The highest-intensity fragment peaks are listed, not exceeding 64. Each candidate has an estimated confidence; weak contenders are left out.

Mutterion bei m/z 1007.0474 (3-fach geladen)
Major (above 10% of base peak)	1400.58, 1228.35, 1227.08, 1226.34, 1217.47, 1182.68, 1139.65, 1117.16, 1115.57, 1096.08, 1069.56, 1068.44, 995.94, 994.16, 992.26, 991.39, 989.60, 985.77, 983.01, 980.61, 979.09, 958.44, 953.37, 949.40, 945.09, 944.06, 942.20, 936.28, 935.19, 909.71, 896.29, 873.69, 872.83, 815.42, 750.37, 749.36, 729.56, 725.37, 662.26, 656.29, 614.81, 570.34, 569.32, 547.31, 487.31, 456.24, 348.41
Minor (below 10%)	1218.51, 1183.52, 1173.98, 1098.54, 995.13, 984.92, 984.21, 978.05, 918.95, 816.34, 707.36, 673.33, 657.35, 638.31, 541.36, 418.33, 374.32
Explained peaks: {"418.33": "y3", "547.31": "y4", "662.26": "y5", "749.36": "y6", "1068.44": "y9", "1228.35": "y10", "614.81": "y10(2+)", "729.56": "y12(2+)", "815.42": "y14(2+)", "872.83": "y15(2+)", "1182.68": "y20(2+)", "456.24": "b1", "569.32": "b2", "656.29": "b3", "1115.57": "b7", "725.37": "b4-18", "995.94": "b15-18(2+)", "541.36": "a2", "638.31": "b3-18 or b8(2+)", "896.29": "y7 or b13(2+)", "570.34": "b2 iso1", "657.35": "b3 iso1", "750.37": "y6 iso1", "1069.56": "y9 iso1"}
Peptide: (+304.21)-C(+47.98)ISSSWVC(+57.02)DGDNDC(+57.02)GDM(+15.99)SDEDQR (prob. 90%)
Modifications: a TMTpro tag on the N-terminus, trioxidation on C1, carbamidomethylation on C8, carbamidomethylation on C14 and oxidation on M17
Calculated monoisotopic mass: 3018.1180 Da
Error: +0.8 ppm

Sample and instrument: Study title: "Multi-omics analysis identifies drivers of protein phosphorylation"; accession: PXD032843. Source organism: Mus musculus. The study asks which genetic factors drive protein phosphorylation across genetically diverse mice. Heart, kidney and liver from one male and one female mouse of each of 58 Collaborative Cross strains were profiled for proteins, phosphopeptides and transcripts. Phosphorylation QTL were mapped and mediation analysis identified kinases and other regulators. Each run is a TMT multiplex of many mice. Sample conditions: strain: Collaborative Cross strains (mixed in multiplex); material: kidney; treatment: fasted 6 hours; extract: Fe-NTA phosphopeptide enrichment; multiplexed samples: male and female mice of 58 Collaborative Cross strains plus pooled reference. The enzyme used for digestion was trypsin. Fragmentation was carried out by CID. Fragment m/z values are accurate only to about 0.5.